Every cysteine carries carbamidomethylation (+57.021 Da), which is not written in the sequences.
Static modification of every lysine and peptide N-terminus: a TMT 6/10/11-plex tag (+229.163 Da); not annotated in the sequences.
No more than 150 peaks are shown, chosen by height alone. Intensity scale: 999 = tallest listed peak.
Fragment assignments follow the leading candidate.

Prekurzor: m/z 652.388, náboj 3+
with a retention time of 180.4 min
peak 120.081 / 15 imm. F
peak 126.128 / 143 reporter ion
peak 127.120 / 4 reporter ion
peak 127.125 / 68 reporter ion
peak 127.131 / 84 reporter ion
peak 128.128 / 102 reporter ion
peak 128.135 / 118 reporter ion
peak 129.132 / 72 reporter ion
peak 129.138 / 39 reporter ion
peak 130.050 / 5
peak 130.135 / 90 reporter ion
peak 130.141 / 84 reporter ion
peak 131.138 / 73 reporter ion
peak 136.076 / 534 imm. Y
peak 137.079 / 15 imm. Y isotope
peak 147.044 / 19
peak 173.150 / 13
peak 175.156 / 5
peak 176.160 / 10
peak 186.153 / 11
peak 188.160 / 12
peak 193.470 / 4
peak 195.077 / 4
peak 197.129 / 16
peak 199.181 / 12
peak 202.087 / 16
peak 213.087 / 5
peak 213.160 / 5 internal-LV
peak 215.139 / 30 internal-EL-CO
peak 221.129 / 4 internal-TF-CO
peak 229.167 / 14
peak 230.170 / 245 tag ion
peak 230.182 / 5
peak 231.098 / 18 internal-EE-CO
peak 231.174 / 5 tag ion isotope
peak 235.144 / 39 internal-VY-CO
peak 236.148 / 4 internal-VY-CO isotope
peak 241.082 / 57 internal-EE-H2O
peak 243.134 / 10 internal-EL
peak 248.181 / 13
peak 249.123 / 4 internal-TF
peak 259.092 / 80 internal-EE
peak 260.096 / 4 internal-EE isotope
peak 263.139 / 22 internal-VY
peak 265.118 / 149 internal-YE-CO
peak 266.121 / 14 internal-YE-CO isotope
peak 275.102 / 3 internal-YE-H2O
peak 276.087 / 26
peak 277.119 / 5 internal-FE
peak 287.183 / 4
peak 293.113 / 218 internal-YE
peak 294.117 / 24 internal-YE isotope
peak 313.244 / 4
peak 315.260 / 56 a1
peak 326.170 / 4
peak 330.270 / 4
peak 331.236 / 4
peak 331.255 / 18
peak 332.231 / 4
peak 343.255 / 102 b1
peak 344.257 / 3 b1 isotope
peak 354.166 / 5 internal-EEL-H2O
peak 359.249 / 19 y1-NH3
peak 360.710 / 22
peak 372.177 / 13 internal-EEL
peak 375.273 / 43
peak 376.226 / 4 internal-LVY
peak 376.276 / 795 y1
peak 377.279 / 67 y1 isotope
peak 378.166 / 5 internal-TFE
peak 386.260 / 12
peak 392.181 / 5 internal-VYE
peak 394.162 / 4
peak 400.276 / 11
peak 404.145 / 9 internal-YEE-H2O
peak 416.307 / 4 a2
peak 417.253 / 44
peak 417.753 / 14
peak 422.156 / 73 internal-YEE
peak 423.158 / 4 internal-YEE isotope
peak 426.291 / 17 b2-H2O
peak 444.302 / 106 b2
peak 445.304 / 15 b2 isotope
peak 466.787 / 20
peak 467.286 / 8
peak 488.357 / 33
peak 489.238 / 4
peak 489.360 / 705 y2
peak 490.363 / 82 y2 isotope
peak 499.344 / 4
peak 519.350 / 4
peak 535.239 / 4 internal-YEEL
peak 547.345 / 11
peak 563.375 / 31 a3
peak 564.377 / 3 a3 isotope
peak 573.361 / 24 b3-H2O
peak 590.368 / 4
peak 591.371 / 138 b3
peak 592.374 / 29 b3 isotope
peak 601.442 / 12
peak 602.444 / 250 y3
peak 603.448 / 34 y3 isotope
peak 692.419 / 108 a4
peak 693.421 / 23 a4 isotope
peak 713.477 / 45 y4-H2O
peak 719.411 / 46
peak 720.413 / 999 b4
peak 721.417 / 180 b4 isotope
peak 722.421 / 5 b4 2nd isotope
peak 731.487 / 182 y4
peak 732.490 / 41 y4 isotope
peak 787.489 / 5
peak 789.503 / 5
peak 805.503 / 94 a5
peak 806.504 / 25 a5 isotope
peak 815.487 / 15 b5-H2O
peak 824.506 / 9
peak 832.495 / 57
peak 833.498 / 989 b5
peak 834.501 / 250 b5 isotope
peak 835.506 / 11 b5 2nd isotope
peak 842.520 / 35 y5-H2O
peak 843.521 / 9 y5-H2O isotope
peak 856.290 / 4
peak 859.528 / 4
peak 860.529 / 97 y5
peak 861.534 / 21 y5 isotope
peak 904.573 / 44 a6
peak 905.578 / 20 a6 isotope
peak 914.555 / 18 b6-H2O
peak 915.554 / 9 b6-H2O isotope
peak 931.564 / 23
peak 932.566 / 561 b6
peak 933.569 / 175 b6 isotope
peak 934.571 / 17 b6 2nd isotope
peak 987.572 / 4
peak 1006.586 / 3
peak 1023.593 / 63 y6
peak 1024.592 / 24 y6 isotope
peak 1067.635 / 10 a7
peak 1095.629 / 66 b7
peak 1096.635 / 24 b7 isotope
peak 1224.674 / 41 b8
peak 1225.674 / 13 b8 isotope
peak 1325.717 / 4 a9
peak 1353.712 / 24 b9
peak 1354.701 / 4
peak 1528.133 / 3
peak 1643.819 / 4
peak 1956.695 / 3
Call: ITFELVYEELLK
Estimated confidence: very strong, 99%
PTMs: only the fixed ones | Molecular formula: C88[13C]8H153N15[15N]2O25 | Explained intensity: 93% | Bonds covered: 11 of 11 | From protein: Inter-alpha-trypsin inhibitor heavy chain H4 (ITIH4, Q14624) | Location: 140-151 | Protein's organism: Homo sapiens | Measured neutral mass: 1954.142 Da

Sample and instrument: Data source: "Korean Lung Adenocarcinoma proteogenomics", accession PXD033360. The analysed material came from Homo sapiens. Recorded for this sample: material: lung tissue; clinical group: never-smoker lung adenocarcinoma without EGFR or ALK alteration; extract: tryptic peptides, high-pH reversed-phase fraction, global proteome; fraction: 8. Peptides were produced with trypsin as the protease. Spectra were recorded on Q Exactive using HCD fragmentation.